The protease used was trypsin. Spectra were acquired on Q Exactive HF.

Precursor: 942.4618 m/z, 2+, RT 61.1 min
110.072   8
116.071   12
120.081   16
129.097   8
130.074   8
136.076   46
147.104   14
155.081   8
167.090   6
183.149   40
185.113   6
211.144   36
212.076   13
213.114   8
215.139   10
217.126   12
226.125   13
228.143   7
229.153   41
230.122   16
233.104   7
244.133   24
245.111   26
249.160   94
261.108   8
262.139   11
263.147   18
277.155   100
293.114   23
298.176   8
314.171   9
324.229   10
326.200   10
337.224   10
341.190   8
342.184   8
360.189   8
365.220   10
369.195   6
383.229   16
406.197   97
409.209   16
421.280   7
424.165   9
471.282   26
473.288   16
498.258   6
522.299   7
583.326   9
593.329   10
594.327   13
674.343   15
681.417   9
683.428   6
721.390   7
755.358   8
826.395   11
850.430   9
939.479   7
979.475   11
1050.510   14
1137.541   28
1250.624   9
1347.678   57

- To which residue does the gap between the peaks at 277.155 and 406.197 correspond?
  Observed 129.042, residue mass 129.043, matched to glutamate (E).

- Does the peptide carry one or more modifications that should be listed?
  The answer is no.

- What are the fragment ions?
  262.139 = y2; 409.209 = y3; 593.329 = y5; 721.390 = y6; 850.430 = y7; 979.475 = y8; 1050.510 = y9; 1137.541 = y10; 1250.624 = y11; 1347.678 = y12; 674.343 = y12++; 277.155 = b2; 406.197 = b3; 245.111 = y2-NH3; 249.160 = a2; 183.149 = internal PL-CO; 211.144 = internal PL; 293.114 = internal YE; 298.176 = internal PLS; 342.184 = internal MPL; 498.258 = internal PLSAE; 120.081 = imm(F); 136.076 = imm(Y)

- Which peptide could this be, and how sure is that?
  1. IYEMPLSAEEQALFDK [0.99]